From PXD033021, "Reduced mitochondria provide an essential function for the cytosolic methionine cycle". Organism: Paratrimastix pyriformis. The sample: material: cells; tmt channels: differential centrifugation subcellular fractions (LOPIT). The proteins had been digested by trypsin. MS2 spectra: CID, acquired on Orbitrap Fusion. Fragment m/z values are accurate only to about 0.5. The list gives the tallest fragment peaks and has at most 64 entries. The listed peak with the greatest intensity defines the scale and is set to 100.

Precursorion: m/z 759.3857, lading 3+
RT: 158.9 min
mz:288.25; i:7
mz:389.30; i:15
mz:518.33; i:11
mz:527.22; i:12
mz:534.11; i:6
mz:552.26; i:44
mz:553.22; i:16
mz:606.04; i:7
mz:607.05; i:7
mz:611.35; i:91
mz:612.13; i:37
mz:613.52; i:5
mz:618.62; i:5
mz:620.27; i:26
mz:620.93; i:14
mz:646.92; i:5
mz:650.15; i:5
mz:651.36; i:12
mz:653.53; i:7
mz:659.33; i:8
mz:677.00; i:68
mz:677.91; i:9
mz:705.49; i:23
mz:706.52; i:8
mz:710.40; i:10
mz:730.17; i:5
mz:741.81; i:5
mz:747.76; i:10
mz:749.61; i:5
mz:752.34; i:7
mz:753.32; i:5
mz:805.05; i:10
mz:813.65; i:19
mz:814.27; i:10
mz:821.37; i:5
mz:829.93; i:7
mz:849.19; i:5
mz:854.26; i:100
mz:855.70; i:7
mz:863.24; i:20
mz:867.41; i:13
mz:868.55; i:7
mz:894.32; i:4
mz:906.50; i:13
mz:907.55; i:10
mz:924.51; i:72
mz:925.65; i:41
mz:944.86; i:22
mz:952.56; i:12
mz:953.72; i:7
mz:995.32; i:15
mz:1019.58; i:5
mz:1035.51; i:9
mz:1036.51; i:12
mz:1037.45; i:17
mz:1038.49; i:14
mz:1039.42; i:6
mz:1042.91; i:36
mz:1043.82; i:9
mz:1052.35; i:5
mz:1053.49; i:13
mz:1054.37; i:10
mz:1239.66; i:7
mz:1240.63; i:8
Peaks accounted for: y2 (288.25) | y3 (389.30) | y4 (552.26) | y5 (651.36) | y6 (752.34) | y7 (867.41) | y8 (924.51) | y9 (1037.45) | b5 (821.37) | b6 (952.56) | b7 (1053.49) | b7^2+ (527.22) | b8 (1239.66) | b8^2+ (620.27) | b9^2+ (677.00) | b10^2+ (705.49) | b12^2+ (813.65) | b13^2+ (863.24) | b14^2+ (944.86) | b15^2+ (995.32) | y9-H2O (1019.58) | b7-H2O (1035.51) | b7-NH3 (1036.51) | b8-H2O^2+ (611.35) | y4 isotope (553.22) | y7 isotope (868.55) | y8 isotope (925.65) | b6 isotope (953.72) | b7 isotope (1054.37)
ID: (tmt)-LGNFC(cam)MTWLGDTVYTIR (prob. 0.99)
Chemical formula: C100[13C]4H159N24[15N]O28S2; Monoisotopic mass: 2275.1332 Da; Mass error: +0.9 ppm; Explained intensity: 60%; Cleavages seen: 11 of 16; Species: Paratrimastix pyriformis; Observed mass: 2275.135 Da; Order not shown by the fragments: L1-C5, I16-R17